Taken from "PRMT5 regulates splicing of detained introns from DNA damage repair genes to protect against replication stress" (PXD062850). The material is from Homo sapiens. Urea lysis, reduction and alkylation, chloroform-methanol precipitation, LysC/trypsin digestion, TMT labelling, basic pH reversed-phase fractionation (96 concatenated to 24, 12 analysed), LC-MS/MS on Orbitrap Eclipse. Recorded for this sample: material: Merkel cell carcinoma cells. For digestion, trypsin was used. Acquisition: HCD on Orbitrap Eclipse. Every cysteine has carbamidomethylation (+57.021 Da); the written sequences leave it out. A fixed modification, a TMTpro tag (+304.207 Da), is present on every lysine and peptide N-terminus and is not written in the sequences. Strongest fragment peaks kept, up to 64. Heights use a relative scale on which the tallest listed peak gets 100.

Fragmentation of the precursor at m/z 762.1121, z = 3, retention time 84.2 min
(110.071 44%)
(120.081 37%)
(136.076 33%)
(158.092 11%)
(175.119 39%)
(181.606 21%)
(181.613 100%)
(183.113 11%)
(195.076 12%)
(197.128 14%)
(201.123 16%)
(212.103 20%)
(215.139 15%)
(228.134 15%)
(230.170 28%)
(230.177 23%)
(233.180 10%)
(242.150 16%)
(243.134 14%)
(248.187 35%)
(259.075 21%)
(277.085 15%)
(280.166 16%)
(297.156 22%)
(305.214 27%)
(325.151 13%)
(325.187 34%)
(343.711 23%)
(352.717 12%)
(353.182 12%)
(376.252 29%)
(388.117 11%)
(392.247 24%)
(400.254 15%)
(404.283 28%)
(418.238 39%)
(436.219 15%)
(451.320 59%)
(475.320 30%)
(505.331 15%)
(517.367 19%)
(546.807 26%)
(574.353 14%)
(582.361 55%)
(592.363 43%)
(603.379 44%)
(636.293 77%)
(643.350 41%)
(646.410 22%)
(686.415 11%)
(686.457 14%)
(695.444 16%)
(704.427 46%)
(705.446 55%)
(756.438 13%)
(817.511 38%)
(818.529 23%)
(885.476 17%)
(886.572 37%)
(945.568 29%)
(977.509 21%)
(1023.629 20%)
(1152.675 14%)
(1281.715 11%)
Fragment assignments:
  110.07 H immonium
  158.09 y1-NH3
  175.12 y1
  305.21 tag ion
  392.25 b1
  505.33 b2
  574.35 b3-H2O
  592.36 b3
  686.46 y6
  705.45 b4
  756.44 precursor-NH3+++
  818.53 b5
  886.57 y8
  1023.63 y9
  1152.68 y10
  1281.72 y11
Match: SISLLNAEEHSIATLLLR
Reliability: 0.99
Other candidates: -
PTMs: only the fixed ones; Chemical formula: C95[13C]7H175N25[15N]2O31; Calculated mass: 2283.3123 Da; Mass error: +1.0 ppm; Cleavages seen: 11 of 17; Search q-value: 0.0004; Protein match: NudC domain-containing protein 1 (NUDCD1, Q96RS6); Protein's organism: Homo sapiens; Measured neutral mass: 2283.314 Da; Termini: one end was not made by the enzyme; Order not fixed by the main ion series: N6-A7, S11-I12, A13-L17